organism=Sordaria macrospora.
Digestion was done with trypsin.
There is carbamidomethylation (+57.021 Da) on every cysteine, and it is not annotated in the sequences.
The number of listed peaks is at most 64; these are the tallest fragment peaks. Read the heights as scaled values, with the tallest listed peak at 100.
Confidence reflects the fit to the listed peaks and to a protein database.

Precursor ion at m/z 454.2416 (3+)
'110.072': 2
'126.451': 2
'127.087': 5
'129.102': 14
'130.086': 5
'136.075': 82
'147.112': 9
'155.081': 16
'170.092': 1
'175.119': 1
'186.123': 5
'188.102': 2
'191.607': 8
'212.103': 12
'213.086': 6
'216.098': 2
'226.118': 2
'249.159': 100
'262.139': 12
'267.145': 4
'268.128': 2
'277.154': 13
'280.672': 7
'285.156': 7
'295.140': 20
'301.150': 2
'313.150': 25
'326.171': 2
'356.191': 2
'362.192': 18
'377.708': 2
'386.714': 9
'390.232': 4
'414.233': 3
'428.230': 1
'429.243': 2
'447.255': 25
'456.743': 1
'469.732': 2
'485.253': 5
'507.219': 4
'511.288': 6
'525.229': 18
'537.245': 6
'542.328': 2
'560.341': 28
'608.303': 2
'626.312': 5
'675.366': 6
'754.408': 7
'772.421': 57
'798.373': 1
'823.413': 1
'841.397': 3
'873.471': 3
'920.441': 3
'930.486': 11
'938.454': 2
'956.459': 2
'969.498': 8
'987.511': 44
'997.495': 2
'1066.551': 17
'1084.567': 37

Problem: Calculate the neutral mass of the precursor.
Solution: Mass (neutral) 1359.703 Da, computed as (m/z − 1.00728) × 3.

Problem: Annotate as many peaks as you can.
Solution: 147.112 is y1 +K, 262.139 is y2 +D, 390.232 is y3 +K, 447.255 is y4 +G, 560.341 is y5 +L, 280.672 is y5++, 675.366 is y6 +D, 772.421 is y7 +P, 386.714 is y7++, 873.471 is y8 +T, 930.486 is y9 +G, 987.511 is y10 +G, 1084.567 is y11 +P, 362.192 is y11+++, 277.154 is b2 +YI, 129.102 is y1-H2O, 130.086 is y1-NH3, 429.243 is y4-H2O, 542.328 is y5-H2O, 754.408 is y7-H2O, 377.708 is y7-H2O++, 428.230 is y8-H2O++, 456.743 is y9-H2O++, 969.498 is y10-H2O, 485.253 is y10-H2O++, 1066.551 is y11-H2O, 356.191 is b3-H2O, 249.159 is a2, 127.087 is PG-CO internal, 155.081 is PG internal, 186.123 is GK internal, 212.103 is PGG internal, 213.086 is PD internal, 216.098 is GGT internal, 301.150 is GKD internal, 313.150 is PGGT internal, 326.171 is PDL internal, 414.233 is DLGK internal, 511.288 is PDLGK internal, 525.229 is PGGTPD internal, 626.312 is PDLGKD internal, 136.075 is imm(Y)

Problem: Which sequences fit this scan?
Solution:
#1 YIPGGTPDLGKDK	99%